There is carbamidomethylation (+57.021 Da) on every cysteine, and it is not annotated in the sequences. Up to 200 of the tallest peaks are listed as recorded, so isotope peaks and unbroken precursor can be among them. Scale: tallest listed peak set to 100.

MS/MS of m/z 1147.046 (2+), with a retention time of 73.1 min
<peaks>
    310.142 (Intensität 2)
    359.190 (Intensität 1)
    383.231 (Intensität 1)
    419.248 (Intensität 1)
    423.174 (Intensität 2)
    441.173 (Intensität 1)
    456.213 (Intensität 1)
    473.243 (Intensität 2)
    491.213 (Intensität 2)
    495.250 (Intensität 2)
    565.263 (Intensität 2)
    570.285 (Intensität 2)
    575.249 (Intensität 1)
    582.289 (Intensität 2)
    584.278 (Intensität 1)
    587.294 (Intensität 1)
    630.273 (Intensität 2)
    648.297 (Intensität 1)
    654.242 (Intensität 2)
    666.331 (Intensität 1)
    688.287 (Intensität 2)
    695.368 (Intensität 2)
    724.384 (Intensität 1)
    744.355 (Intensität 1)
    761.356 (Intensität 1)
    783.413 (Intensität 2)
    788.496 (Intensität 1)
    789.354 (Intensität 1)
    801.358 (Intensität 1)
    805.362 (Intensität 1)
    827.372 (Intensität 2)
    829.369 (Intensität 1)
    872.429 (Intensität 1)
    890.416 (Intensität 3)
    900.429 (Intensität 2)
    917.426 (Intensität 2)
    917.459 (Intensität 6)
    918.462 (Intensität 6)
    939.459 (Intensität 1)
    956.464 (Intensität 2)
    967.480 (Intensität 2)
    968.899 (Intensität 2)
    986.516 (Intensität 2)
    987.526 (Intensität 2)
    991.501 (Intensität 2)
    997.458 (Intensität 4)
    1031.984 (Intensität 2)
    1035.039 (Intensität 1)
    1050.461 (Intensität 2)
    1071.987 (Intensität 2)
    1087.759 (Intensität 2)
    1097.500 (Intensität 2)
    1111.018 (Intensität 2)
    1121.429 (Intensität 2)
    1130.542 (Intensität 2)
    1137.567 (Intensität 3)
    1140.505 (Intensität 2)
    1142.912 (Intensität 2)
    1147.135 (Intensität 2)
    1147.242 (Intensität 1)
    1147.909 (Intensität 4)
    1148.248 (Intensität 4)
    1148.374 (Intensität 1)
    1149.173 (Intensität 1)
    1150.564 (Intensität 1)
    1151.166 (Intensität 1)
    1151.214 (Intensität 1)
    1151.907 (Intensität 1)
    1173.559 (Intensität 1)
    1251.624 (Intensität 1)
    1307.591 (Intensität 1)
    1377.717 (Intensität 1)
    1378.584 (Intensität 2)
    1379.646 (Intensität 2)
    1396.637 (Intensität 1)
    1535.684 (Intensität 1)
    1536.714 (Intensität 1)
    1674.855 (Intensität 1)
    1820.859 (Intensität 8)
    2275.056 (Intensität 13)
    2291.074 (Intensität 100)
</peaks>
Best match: TSIGNPNPDFTYGFSISANYK (prob. 0.90)
Modified residues: none
Molecular formula: C104H149N25O34
Bonds covered: 8 of 20
Protein's organism: Flavobacterium johnsoniae
Observed mass: 2292.077 Da
Order not fixed by the main ion series: T1-G4, P8-Y12, G13-S15, A18-K21
Matched peaks: 359.190 (b4); 456.213 (b5-17); 473.243 (b5); 495.250 (y4); 565.263 (y5-17); 570.285 (b6); 582.289 (y5); 666.331 (b7-18); 695.368 (y6); 805.362 (y14(2+)); 1307.591 (b12); 1379.646 (y12-18); 1820.859 (y16)

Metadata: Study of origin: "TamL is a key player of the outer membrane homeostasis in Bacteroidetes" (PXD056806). The biological material was derived from Flavobacterium johnsoniae. Conditions of this sample: medium: CYE medium. The proteins were cleaved with trypsin. Run on timsTOF Pro.